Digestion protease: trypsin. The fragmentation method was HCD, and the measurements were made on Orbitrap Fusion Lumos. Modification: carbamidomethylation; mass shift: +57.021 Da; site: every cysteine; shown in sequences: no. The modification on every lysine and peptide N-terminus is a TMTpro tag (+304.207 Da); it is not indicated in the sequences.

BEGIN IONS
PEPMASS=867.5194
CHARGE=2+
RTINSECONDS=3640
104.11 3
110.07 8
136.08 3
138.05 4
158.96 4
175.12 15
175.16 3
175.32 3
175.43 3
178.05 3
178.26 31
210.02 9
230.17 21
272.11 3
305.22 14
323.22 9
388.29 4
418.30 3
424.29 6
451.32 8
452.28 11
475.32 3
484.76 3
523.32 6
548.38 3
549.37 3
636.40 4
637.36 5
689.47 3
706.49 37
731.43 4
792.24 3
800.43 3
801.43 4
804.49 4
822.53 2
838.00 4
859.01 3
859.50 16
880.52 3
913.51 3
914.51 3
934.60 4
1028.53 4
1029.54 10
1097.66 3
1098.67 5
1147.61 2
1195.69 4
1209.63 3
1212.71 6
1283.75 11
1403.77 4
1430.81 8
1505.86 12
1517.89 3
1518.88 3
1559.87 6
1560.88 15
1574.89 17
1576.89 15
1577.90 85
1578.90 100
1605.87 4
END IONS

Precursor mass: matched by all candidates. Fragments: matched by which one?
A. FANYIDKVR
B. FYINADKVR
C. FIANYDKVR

(A)
Matched ions (b and y): 10 for A, 5 for B and 6 for C.

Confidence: near certain
Peak labels: 136.08 (immonium Y); 175.12 (y(1)); 305.22 (intact tag); 424.29 (a(1)); 452.28 (b(1)); 523.32 (b(2)); 637.36 (b(3)); 689.47 (y(3)-NH3); 706.49 (y(3)); 800.43 (b(4)); 804.49 (y(4)-NH3); 913.51 (b(5)); 914.51 (b(5) M+1); 934.60 (y(5)); 1028.53 (b(6)); 1097.66 (y(6))